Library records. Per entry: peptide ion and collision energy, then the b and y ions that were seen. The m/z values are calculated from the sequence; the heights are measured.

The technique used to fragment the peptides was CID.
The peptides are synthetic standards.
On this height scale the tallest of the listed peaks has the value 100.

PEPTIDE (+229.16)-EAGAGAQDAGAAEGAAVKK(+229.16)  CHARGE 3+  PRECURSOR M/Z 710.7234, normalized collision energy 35
504.371 100 = y_2; 674.476 92 = y_4; 376.276 89 = y_1; 601.359 83 = y_11^2
603.439 70 = y_3; 802.535 68 = y_6; 686.367 66 = b_6; 929.453 53 = b_8
745.513 41 = y_5; 359.213 38 = b_1; 931.577 38 = y_7; 615.330 36 = b_5
658.872 34 = y_12^2; 814.426 34 = b_7; 1002.615 34 = y_8; 1000.490 32 = b_9
1128.548 32 = b_11; 558.308 30 = b_4; 401.771 28 = y_6^2; 886.479 26 = y_18^2
850.960 21 = y_17^2; 466.292 17 = y_7^2; 877.947 17 = b_18^2; 1057.511 17 = b_10
1130.673 17 = y_10; 786.931 15 = y_15^2; 1199.585 15 = b_12; 337.742 13 = y_4^2
722.901 13 = y_13^2; 758.420 13 = y_14^2; 1328.628 13 = b_13; 430.250 11 = b_2
487.271 11 = b_3; 565.840 11 = y_10^2; 373.260 9 = y_5^2; 501.811 9 = y_8^2
252.689 8 = y_2^2; 537.329 8 = y_9^2; 1456.687 8 = b_15; 302.223 4 = y_3^2
1073.652 4 = y_9

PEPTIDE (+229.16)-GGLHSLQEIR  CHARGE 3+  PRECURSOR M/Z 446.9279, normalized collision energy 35
526.290 100 = b_8^2; 288.203 84 = y_2; 341.198 60 = b_5^2; 457.297 55 = b_3
297.682 52 = b_4^2; 745.420 47 = y_6; 545.304 43 = y_4; 658.388 23 = y_5
461.769 21 = b_7^2; 397.740 13 = b_6^2; 594.356 11 = b_4; 417.246 9 = y_3
175.119 7 = y_1; 582.832 7 = b_9^2; 344.213 4 = b_2; 373.214 4 = y_6^2
498.285 3 = y_8^2; 681.388 3 = b_5; 794.472 3 = b_6; 273.156 1 = y_4^2
329.698 1 = y_5^2

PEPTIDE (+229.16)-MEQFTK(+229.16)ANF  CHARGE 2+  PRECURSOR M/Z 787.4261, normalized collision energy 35
704.887 100 = b_8^2; 765.380 46 = b_4; 490.253 23 = b_2; 612.347 22 = b_6^2
647.865 21 = b_7^2; 618.312 15 = b_3; 1084.599 15 = y_7; 809.472 13 = y_5
956.540 13 = y_6; 1213.641 13 = y_8; 361.211 12 = b_1; 708.424 12 = y_4
866.428 6 = b_5

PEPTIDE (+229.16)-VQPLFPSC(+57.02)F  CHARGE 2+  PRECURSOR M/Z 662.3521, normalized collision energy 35
814.502 100 = b_5; 510.202 84 = y_4; 667.434 13 = b_4; 457.297 7 = b_2
867.407 5 = y_7; 326.117 3 = y_2; 998.587 3 = b_7; 413.149 2 = y_3
329.239 1 = b_1; 995.466 1 = y_8

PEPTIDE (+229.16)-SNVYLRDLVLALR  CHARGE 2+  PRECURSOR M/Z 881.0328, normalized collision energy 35
684.477 100 = y_6; 1077.589 90 = b_7; 737.435 69 = b_11^2; 793.977 45 = b_12^2
1586.947 33 = b_12; 701.916 31 = b_10^2; 799.504 28 = y_7; 693.377 22 = b_4
645.374 18 = b_9^2; 806.461 16 = b_5; 530.314 15 = b_3; 962.562 13 = b_6
722.935 12 = y_12^2; 539.298 10 = b_7^2; 1402.826 10 = b_10; 1473.863 10 = b_11
1289.741 9 = b_9; 431.245 7 = b_2; 665.914 7 = y_11^2; 472.324 4 = y_4
1190.673 4 = b_8; 359.240 3 = y_3; 571.393 3 = y_5; 595.840 3 = b_8^2
616.380 3 = y_10^2; 1068.689 3 = y_9; 288.203 1 = y_2; 317.202 1 = b_1
342.742 1 = y_6^2; 481.785 1 = b_6^2; 955.605 1 = y_8; 1231.752 1 = y_10

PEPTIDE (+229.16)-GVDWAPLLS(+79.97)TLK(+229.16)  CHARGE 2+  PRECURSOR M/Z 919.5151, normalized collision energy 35
870.490 100 = y_5; 501.287 4 = b_3; 758.403 4 = b_5; 376.276 1 = y_1
687.366 1 = b_4; 983.574 1 = y_6; 1080.627 1 = y_7; 1081.624 1 = b_8
1337.743 1 = y_9

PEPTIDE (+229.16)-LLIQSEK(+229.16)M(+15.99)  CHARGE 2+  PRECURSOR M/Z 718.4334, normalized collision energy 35
635.910 100 = b_7^2; 456.338 48 = b_2; 569.422 44 = b_3; 343.254 38 = b_1
697.481 28 = b_4; 980.528 27 = y_6; 867.444 26 = y_5; 1093.612 25 = y_7
913.556 24 = b_6; 523.311 16 = y_2; 739.386 16 = y_4; 652.354 8 = y_3
784.513 7 = b_5; 547.310 3 = y_7^2; 1270.813 2 = b_7

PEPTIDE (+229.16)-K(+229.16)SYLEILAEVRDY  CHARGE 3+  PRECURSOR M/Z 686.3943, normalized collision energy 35
753.453 100 = b_9^2; 596.871 93 = b_6^2; 540.329 77 = b_5^2; 552.278 63 = y_4
653.413 48 = b_7^2; 752.357 29 = y_6; 865.441 26 = y_7; 950.608 26 = b_4
475.807 18 = b_4^2; 688.931 16 = b_8^2; 978.525 15 = y_8; 587.428 14 = b_1
419.265 13 = b_3^2; 1107.568 10 = y_9; 802.987 7 = b_10^2; 337.734 6 = b_2^2
1079.650 5 = b_5; 554.288 4 = y_9^2; 1220.652 4 = y_10; 453.209 3 = y_3
1192.734 3 = b_6; 294.218 2 = b_1^2; 837.523 2 = b_3; 938.551 2 = b_12^2
674.460 1 = b_2; 735.877 1 = y_12^2; 1383.715 1 = y_11; 1470.747 1 = y_12

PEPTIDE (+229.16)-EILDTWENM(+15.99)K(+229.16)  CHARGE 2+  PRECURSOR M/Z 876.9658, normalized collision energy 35
700.408 100 = b_4; 1053.524 56 = y_6; 359.213 22 = b_1; 472.297 22 = b_2
585.381 22 = b_3; 801.456 22 = b_5; 1116.578 22 = b_7; 637.354 11 = y_3
766.397 11 = y_4; 1168.551 11 = y_7; 1281.635 11 = y_8

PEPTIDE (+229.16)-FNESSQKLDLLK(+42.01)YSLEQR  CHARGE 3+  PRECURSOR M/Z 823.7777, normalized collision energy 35
795.400 100 = y_6; 965.505 56 = y_7; 919.498 52 = b_13^2; 632.336 42 = y_5
432.220 35 = y_3; 545.304 32 = y_4; 752.914 30 = b_11^2; 963.015 25 = b_14^2
1084.078 22 = b_16^2; 1078.589 21 = y_8; 1148.107 21 = b_17^2; 774.443 20 = y_12^2
838.473 19 = y_13^2; 639.830 18 = b_9^2; 696.372 17 = b_10^2; 303.178 14 = y_2
837.967 14 = b_12^2; 1019.557 14 = b_15^2; 1047.047 14 = y_17^2; 1191.673 11 = y_9
1306.700 10 = y_10; 582.317 9 = b_8^2; 707.356 8 = b_4; 1163.626 7 = b_8
525.775 6 = b_7^2; 377.239 5 = b_1; 596.340 5 = y_9^2; 794.388 5 = b_5
539.798 4 = y_8^2; 1050.542 4 = b_7; 620.324 3 = b_3; 881.989 3 = y_14^2
1391.737 3 = b_10; 1419.784 3 = y_11; 273.156 2 = y_4^2; 483.256 2 = y_7^2
491.282 2 = b_2; 710.396 2 = y_11^2; 1278.653 2 = b_9; 1504.821 2 = b_11
398.203 1 = y_6^2; 1675.938 1 = y_13

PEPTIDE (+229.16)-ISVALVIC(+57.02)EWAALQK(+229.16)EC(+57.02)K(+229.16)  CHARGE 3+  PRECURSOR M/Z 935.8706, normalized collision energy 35
1232.179 100 = y_17^2; 713.476 71 = b_5; 812.544 71 = b_6; 1139.129 56 = y_15^2
997.534 48 = y_12^2; 796.455 41 = y_9^2; 600.392 38 = b_4; 376.276 36 = y_1
1103.610 35 = y_14^2; 1047.068 33 = y_13^2; 1334.787 33 = y_7; 1214.702 32 = b_9
1263.750 30 = y_6; 860.976 29 = y_10^2; 343.254 27 = b_1; 665.349 27 = y_3
1022.607 27 = y_4; 1135.653 25 = b_16^2; 529.355 24 = b_3; 632.378 22 = y_6^2
703.416 22 = y_8^2; 430.286 21 = b_2; 536.306 21 = y_2; 667.897 21 = y_7^2
925.628 21 = b_7; 1150.665 19 = y_5; 1085.659 17 = b_8; 1215.668 17 = b_17^2
1071.131 16 = b_15^2; 1188.663 13 = y_16^2; 511.807 11 = y_4^2; 575.836 10 = y_5^2
1405.824 8 = y_8; 1471.818 8 = b_11; 1400.781 6 = b_10; 1880.976 6 = y_11
940.992 5 = y_11^2; 1542.855 5 = b_12; 1591.903 5 = y_9; 333.178 3 = y_3^2
1655.939 3 = b_13; 1783.998 2 = b_14

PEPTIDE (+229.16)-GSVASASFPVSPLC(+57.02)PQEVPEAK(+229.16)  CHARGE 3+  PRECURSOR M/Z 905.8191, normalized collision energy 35
673.408 100 = y_4; 936.499 48 = b_8; 792.419 45 = y_12^2; 748.903 38 = y_11^2
1132.620 32 = b_10; 890.479 30 = y_14^2; 1219.652 25 = b_11; 1126.631 22 = y_8
772.477 13 = y_5; 643.834 10 = y_9^2; 1589.819 10 = b_14; 563.819 9 = y_8^2
789.430 6 = b_7; 702.398 5 = b_6; 964.013 4 = y_15^2; 1429.789 4 = b_13
337.208 3 = y_4^2; 447.313 3 = y_2; 544.329 3 = b_4; 1286.661 3 = y_9
1496.798 3 = y_11; 376.276 2 = y_1; 473.292 1 = b_3; 576.355 1 = y_3
1583.830 1 = y_12

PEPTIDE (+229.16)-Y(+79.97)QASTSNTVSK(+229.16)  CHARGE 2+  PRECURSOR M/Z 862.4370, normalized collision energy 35
376.276 100 = y_1; 463.308 98 = y_2; 601.258 72 = b_2; 672.296 71 = b_3
777.467 71 = y_5; 473.200 56 = b_1; 1052.578 55 = y_8; 965.547 45 = y_7
1123.616 42 = y_9; 562.376 40 = y_3; 663.424 36 = y_4; 759.328 35 = b_4
1061.450 33 = b_7; 1251.674 28 = y_10; 626.341 19 = y_10^2; 432.753 15 = y_6^2
1261.566 15 = b_9; 1348.598 14 = b_10; 947.407 13 = b_6; 389.237 9 = y_5^2
483.277 8 = y_7^2; 526.793 8 = y_8^2; 1162.498 8 = b_8; 864.499 5 = y_6

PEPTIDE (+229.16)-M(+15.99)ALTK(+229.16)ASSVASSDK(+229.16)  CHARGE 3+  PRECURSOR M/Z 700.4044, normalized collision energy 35
665.367 100 = y_4; 862.469 88 = b_13^2; 376.276 73 = y_1; 682.405 60 = b_9^2
736.404 49 = y_5; 717.923 42 = b_10^2; 632.870 32 = b_8^2; 578.335 19 = y_3
545.838 18 = b_6^2; 719.419 18 = y_10^2; 377.206 16 = b_1; 589.354 16 = b_7^2
922.504 16 = y_7; 761.439 15 = b_11^2; 835.472 15 = y_6; 510.320 11 = b_5^2
826.485 11 = y_12^2; 1009.536 11 = y_8; 491.303 10 = y_2; 769.943 10 = y_11^2
804.955 8 = b_12^2; 1080.573 8 = y_9; 561.327 6 = b_3; 662.374 5 = b_4
448.243 3 = b_2; 1019.632 1 = b_5